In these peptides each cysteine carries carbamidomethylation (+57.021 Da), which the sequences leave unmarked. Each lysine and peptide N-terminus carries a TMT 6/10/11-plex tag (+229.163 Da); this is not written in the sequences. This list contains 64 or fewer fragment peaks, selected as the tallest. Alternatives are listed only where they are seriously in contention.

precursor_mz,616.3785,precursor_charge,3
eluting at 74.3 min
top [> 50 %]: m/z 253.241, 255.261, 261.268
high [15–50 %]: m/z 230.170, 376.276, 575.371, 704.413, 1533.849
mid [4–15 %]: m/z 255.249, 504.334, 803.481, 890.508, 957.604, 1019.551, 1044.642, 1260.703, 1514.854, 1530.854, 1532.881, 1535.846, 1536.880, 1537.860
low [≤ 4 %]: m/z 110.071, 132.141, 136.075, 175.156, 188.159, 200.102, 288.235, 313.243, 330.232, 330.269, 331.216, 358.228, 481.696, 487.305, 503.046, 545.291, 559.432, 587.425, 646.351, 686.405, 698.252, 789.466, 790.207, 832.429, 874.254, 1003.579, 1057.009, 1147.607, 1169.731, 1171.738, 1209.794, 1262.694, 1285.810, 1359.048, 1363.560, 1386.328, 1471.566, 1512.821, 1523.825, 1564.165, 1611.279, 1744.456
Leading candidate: KLQESVEAQK (99%)
Modified residues: only the fixed ones | Intensity explained: 29% | Protein: Spectrin beta (MGAL_10B013997, A0A8B6ERW8) | Species: Mytilus galloprovincialis | Precursor neutral mass: 1846.114 Da | Residues whose order the peaks leave open: none
Labelled peaks: 376.28: y1; 504.33: y2; 575.37: y3; 704.41: y4; 803.48: y5; 890.51: y6; 1019.55: y7; 1147.61: y8; 1260.70: y9; 587.43: b1; 957.60: b4; 1044.64: b5; 487.31: y2-NH3; 686.41: y4-H2O; 559.43: a1; 230.17: whole tag

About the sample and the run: The sample originates from Mytilus galloprovincialis. Sample details: run type: fraction series; material: gills; mixed conditions: control, solvent control (acetone) and TDCPP 10 µg/L at 7 and 28 days; extract: high pH reversed-phase peptide fraction; fraction: fraction 5. Digested with trypsin. Mass spectrometer used: LTQ Orbitrap Elite.